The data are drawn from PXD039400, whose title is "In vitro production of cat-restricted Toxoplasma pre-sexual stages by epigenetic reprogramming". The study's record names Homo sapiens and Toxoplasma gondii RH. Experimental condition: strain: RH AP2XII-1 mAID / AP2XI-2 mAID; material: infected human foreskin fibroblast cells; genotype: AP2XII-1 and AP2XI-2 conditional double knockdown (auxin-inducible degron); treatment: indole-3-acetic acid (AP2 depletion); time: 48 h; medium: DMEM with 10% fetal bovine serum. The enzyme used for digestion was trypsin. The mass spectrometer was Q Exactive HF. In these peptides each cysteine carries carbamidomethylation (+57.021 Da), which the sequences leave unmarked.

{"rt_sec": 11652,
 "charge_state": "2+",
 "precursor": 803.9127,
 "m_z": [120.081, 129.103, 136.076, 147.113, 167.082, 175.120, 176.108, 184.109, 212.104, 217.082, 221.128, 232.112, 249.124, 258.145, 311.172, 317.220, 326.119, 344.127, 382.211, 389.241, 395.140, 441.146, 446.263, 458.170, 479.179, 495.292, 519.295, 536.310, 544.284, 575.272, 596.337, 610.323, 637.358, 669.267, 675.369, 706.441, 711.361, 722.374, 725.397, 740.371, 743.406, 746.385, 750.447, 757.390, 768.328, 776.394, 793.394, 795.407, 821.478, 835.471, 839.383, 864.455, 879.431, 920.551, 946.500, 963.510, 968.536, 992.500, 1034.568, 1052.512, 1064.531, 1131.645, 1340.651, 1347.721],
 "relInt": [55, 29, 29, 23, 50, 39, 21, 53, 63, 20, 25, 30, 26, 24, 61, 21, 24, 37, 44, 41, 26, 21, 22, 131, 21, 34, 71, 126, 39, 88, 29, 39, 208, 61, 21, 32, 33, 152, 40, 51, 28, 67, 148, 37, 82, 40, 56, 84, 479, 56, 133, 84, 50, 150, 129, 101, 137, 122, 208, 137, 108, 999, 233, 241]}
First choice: QMTDPNVALTFLEK
ID confidence: 99%
Mods: none; Molecular formula: C71H115N17O23S; Monoisotopic mass: 1605.8072 Da; Intensity explained: 57%; Bonds covered: 9 of 13; Protein match: 26S proteasome non-ATPase regulatory subunit 13 (PSMD13, Q9UNM6); Position in protein: 86-99; Measured neutral mass: 1605.811 Da
Fragment annotation:
147.11,y1
389.24,y3
536.31,y4
637.36,y5
750.45,y6
821.48,y7
920.55,y8
1131.65,y10
1347.72,y12
129.10,y1-H2O
258.15,y2-H2O
344.13,b3-NH3
458.17,b4-H2O
669.27,b6-H2O
839.38,b8-H2O
232.11,a2
795.41,precursor-NH3^2
184.11,int(PN-CO)
212.10,int(PN)
217.08,int(TD)
221.13,int(TF-CO)
249.12,int(TF)
311.17,int(PNV)
382.21,int(PNVA)
495.29,int(PNVAL)
120.08,imm F